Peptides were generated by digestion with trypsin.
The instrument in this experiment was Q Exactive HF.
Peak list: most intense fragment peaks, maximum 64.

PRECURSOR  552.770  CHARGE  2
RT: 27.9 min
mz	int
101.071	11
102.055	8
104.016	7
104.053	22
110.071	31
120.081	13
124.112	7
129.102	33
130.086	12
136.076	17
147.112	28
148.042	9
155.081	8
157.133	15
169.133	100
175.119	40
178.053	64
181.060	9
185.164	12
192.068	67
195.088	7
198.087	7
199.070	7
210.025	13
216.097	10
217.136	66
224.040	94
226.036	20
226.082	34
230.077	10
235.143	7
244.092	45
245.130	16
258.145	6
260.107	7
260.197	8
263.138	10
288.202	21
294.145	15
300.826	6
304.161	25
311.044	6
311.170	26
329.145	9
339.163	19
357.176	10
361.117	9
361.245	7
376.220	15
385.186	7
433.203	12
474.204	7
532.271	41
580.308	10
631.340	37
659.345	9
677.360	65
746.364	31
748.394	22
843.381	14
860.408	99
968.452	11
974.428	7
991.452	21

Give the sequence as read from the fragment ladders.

Neutral precursor mass: 1103.525 Da, from m/z 552.770 at charge 2+.

y series, C-terminal end first, starting from the mass of water plus a proton (19.018):
y1 175.119: +156.101 = R
y2 304.161: +129.042 = E
y3 433.203: +129.042 = E
y4 532.271: +99.068 = V
y5 631.340: +99.069 = V
y6 746.364: +115.024 = D
y7 860.408: +114.044 = N
y8 991.452: +131.044 = M
Mass difference, last y ion to MH+: 113.08 = L/I

b series, read from the N-terminus, beginning at a proton (1.007):
b2 245.130: +244.123 = possibly F + P, or L/I + M (order not shown)
b4 474.204: +229.074 = possibly D + N (order not shown)

The spectrum matches LMNDVVEER, whose calculated mass is 1103.528 Da. The ladders do not distinguish L from I.

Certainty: 0.99
Ions assigned: 175.119 -> y1 +R | 304.161 -> y2 +E | 433.203 -> y3 +E | 532.271 -> y4 +V | 631.340 -> y5 +V | 746.364 -> y6 +D | 860.408 -> y7 +N | 991.452 -> y8 +M | 245.130 -> b2 +LM | 474.204 -> b4 +ND | 843.381 -> y7-17 | 974.428 -> y8-17 | 217.136 -> a2 | 329.145 -> NDV internal | 361.117 -> MND internal | 102.055 -> Imm-E | 104.053 -> Imm-M
Apparently also in the isolation window: ENIAPGFTQK/2 at m/z 552.79, with 147.112 -> y1 | 244.092 -> b2 | 357.176 -> b3 | 376.220 -> y3 | 580.308 -> y5 | 677.360 -> y6 | 748.394 -> y7